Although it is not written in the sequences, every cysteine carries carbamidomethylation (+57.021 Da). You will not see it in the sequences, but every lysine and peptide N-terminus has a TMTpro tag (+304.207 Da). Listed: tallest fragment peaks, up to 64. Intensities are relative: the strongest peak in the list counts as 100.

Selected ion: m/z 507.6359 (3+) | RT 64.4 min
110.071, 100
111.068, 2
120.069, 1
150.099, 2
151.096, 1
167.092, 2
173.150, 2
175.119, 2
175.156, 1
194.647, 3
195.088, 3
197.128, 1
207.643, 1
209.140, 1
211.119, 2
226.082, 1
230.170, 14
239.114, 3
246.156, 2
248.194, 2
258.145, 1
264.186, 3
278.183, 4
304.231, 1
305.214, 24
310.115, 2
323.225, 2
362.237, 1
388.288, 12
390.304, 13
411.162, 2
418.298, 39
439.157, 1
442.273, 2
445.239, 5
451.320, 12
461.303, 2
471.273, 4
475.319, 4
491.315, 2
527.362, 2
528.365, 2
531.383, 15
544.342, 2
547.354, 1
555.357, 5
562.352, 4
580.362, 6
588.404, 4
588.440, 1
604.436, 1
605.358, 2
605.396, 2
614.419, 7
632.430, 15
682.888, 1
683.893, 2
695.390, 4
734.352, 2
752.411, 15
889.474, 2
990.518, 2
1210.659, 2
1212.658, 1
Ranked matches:
1. IITHGDEK | secure
Mods: only the fixed ones | Explained intensity: 74% | Cleavages seen: 7 of 7 | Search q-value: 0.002 | Peptide ends: one end was not made by the enzyme
Explained peaks:
110.071: Imm-H
167.092: int. HG-CO
195.088: int. HG
211.119: int. TH-CO
239.114: int. TH
305.214: whole tag
310.115: int. HGD
390.304: a1
411.162: int. THGD
418.298: b1
439.157: int. HGDE
445.239: y5++
451.320: y1
471.273: b6++
531.383: b2
562.352: y2-H2O
580.362: y2
604.436: a3
614.419: b3-H2O
632.430: b3
695.390: y3
752.411: y4
889.474: y5
990.518: y6

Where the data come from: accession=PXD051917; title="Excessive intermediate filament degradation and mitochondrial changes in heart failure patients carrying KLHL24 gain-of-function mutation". In terms of species, the sample is from Homo sapiens. Enzyme: trypsin. Data were collected with HCD fragmentation on Orbitrap Exploris 480.